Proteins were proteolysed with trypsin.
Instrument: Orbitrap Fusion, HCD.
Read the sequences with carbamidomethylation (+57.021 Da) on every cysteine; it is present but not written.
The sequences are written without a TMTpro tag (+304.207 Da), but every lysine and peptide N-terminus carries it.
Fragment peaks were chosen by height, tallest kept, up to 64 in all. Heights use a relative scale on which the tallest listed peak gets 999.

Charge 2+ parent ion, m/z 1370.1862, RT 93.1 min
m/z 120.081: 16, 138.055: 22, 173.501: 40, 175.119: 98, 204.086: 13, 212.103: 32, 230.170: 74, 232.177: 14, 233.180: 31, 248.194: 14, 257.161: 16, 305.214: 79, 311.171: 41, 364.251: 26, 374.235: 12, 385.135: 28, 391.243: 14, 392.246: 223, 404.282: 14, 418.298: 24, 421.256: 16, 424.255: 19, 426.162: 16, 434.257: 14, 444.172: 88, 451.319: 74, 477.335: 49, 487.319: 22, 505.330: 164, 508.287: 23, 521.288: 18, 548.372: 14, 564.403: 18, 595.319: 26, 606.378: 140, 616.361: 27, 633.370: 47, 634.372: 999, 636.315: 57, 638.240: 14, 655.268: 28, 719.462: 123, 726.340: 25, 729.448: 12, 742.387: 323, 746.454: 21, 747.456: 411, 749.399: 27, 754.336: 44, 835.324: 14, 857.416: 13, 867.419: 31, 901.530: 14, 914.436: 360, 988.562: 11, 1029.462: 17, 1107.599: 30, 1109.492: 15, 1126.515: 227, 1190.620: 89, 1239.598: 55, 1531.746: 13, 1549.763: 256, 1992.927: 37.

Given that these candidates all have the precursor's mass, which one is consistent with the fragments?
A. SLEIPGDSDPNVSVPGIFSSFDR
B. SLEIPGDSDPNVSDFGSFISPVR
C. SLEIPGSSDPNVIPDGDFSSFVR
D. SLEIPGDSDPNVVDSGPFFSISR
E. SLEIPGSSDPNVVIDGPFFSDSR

Answer: C
b and y ions matched in the spectrum: 7 for A, 7 for B, 19 for C, 7 for D and 11 for E.

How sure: almost certain, 99%
Annotated peaks: y1 +R at 175.119 | y3 +FV at 421.256 | y4 +S at 508.287 | y5 +S at 595.319 | y6 +F at 742.387 | y7 +D at 857.416 | y8 +G at 914.436 | y9 +D at 1029.462 | y10 +P at 1126.515 | y11 +I at 1239.598 | y14 +PNV at 1549.763 | y19 at 1992.927 | b1 +S at 392.246 | b2 +L at 505.330 | b3 +E at 634.372 | b4 +I at 747.456 | b6 +PG at 901.530 | b7 +S at 988.562 | b9 +SD at 1190.620 | y2-NH3 at 257.161 | y10-NH3 at 1109.492 | y14-H2O at 1531.746 | b2-H2O at 487.319 | b3-H2O at 616.361 | b4-H2O at 729.448 | a1 at 364.251 | a2 at 477.335 | a3 at 606.378 | a4 at 719.462 | internal PN at 212.103 | internal PNV at 311.171 | internal PDGD at 385.135 | internal PNVI at 424.255 | internal PGSSD at 444.172 | imm F at 120.081 | tag ion at 305.214